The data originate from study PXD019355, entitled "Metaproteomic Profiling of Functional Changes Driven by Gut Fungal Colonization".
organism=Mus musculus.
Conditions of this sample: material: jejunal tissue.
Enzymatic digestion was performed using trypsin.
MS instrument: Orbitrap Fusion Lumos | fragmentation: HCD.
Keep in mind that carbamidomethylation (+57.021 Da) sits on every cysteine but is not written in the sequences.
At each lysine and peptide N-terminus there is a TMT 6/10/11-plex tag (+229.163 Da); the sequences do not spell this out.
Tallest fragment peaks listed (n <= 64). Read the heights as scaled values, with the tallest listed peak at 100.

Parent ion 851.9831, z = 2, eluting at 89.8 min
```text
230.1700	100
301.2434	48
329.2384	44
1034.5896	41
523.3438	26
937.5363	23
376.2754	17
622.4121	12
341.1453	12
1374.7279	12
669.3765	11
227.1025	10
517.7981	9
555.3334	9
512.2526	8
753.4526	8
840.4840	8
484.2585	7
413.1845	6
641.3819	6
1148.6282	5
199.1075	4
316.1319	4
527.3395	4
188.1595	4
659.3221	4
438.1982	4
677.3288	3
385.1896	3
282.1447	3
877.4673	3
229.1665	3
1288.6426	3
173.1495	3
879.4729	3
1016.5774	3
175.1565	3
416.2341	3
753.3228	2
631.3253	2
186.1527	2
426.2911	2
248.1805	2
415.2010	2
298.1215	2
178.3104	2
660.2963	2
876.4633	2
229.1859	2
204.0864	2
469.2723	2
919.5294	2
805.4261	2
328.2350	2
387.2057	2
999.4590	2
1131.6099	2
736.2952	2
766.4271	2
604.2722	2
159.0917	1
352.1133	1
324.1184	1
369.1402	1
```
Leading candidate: VPENPPSMVFK
Conf.: 99%
Formula: C73[13C]8H129N15[15N]2O20S | Intensity explained: 86% | Bonds covered: 10 of 10 | Species: Mus musculus | Observed mass: 1701.952 Da | Order not shown by the fragments: none
Peak labels:
376.28: y1
523.34: y2
622.41: y3
753.45: y4
840.48: y5
937.54: y6
469.27: y6²⁺
1034.59: y7
517.80: y7²⁺
1148.63: y8
1374.73: y10
329.24: b1
426.29: b2
555.33: b3
669.38: b4
766.43: b5
919.53: y6-H2O
1016.58: y7-H2O
1131.61: y8-NH3
301.24: a1
527.34: a3
641.38: a4
199.11: internal PE-CO
227.10: internal PE
282.14: internal PPS
298.12: internal PSM-H2O
316.13: internal PSM
341.15: internal PEN
413.18: internal PPSM
415.20: internal PSMV
438.20: internal PENP
512.25: internal PPSMV
659.32: internal PPSMVF
230.17: intact tag